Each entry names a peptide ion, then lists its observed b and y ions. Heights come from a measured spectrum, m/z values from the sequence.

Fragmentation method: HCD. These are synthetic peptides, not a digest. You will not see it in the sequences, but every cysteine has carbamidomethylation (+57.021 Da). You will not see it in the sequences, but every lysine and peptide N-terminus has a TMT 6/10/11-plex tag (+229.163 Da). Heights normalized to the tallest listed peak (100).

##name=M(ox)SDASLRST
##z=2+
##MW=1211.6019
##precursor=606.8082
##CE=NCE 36
ProductMz	Rel. Int.	Annotation
120.066	5	y1
207.098	10	y2
363.199	4	y3
377.206	6	b1
476.283	4	y4
503.763	8	b7++
547.279	5	b8++
563.315	4	y5
579.265	20	b3
634.352	100	y6
650.302	6	b4
737.334	18	b5
749.379	32	y7
836.411	35	y8
850.418	6	b6

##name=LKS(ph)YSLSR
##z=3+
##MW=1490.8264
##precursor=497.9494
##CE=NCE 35
ProductMz	Rel. Int.	Annotation
175.119	100	y1
262.151	12	y2
343.254	13	b1
350.760	32	b2++
375.235	9	y3
434.259	3	b3++
462.267	17	y4
559.307	6	b5++
575.297	2	y7++
615.849	3	b6++
625.330	28	y5
659.365	6	b7++

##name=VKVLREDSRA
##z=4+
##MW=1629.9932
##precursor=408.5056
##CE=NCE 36
ProductMz	Rel. Int.	Annotation
329.239	6	b1
333.188	100	y3
343.752	62	b2++
352.255	18	b5+++
393.286	78	b3++
395.269	6	b6+++
433.611	76	b7+++
434.928	12	y9+++
448.215	16	y4
449.828	20	b4++
462.622	14	b8+++
473.259	4	y8++
577.258	18	y5